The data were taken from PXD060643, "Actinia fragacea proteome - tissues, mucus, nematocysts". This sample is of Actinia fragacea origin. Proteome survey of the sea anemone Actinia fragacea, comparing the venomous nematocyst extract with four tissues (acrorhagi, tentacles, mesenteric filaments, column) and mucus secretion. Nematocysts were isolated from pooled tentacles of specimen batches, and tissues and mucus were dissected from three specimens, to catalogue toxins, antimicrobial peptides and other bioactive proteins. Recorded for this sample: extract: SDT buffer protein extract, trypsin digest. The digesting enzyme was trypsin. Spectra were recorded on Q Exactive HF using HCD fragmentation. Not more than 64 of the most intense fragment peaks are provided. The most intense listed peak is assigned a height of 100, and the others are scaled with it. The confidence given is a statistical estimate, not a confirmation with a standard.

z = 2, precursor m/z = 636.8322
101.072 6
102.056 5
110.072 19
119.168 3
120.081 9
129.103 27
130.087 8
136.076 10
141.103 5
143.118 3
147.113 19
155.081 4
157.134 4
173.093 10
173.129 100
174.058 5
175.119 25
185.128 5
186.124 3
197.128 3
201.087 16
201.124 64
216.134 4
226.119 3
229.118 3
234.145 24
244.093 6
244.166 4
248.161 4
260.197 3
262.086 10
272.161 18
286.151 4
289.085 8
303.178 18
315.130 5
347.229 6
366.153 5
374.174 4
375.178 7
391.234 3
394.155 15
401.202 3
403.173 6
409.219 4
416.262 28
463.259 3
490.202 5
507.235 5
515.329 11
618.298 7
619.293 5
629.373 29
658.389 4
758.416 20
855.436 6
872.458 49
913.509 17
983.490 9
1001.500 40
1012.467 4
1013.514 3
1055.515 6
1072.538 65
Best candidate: SLAENENVLQR
ID confidence: 0.99
Modified residues: none | Molecular formula: C52H89N17O20 | Monoisotopic mass: 1271.6470 Da | Bond coverage: 9 of 10 | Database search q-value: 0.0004 | Source protein: GrpE protein homolog (LOC116305516, A0A6P8IZZ6) | Residues the ladder does not order: S1-L2
Interpreted peaks:
- 101.07: Q immonium
- 102.06: E immonium
- 157.13: internal-LA-CO
- 173.09: internal-AE-CO
- 173.13: a2
- 175.12: y1
- 185.13: internal-LA
- 201.09: internal-AE
- 201.12: b2
- 244.09: internal-EN
- 244.17: a3
- 272.16: b3
- 286.15: y2-NH3
- 303.18: y2
- 315.13: internal-AEN
- 401.20: b4
- 416.26: y3
- 515.33: y4
- 629.37: y5
- 758.42: y6
- 855.44: y7-NH3
- 872.46: y7
- 983.49: y8-H2O
- 1001.50: y8
- 1055.52: y9-NH3
- 1072.54: y9